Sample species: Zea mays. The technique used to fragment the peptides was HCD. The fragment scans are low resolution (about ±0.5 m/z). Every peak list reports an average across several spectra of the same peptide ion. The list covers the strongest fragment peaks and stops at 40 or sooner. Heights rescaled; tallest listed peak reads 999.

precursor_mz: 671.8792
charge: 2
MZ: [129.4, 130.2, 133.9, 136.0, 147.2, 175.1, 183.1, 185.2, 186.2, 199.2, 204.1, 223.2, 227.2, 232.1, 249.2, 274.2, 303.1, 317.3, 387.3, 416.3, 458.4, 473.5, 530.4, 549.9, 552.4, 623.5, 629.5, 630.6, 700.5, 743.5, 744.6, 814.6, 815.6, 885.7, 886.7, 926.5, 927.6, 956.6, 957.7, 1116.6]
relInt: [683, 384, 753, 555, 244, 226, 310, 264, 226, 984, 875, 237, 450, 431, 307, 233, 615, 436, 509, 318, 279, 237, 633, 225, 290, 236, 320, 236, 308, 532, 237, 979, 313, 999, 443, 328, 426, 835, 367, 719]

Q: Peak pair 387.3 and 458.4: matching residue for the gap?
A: The gap is 71.1, which matches alanine (A), residue mass 71.0.

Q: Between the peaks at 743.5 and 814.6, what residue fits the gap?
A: Subtraction gives 71.1, which matches the residue mass of alanine (A) (71.0).

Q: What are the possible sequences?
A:
  LLC(cam)AAANVGGVIGK | 0.99

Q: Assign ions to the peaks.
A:
885.7: y10
199.2: a2
814.6: y9
204.1: y2
956.6: y11
1116.6: y12
530.4: y6
743.5: y8
387.3: b3
227.2: b2
886.7: y10+i
317.3: y3
927.6: b10
957.7: y11+i
629.5: y7
416.3: y4
815.6: y9+i
458.4: b4
147.2: y1
744.6: y8+i
473.5: y5

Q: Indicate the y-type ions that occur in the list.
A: y1, y2, y3, y4, y5, y6, y7, y8, y9, y10, y11 and y12.

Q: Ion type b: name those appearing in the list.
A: b2, b3, b4 and b10.

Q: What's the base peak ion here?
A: That's y10 at m/z 885.7, in other words the last 10 residues (AANVGGVIGK), charge 1+.

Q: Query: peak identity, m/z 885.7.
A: The signal at m/z 885.7 corresponds to y10, namely the last 10 residues (AANVGGVIGK), charge 1+.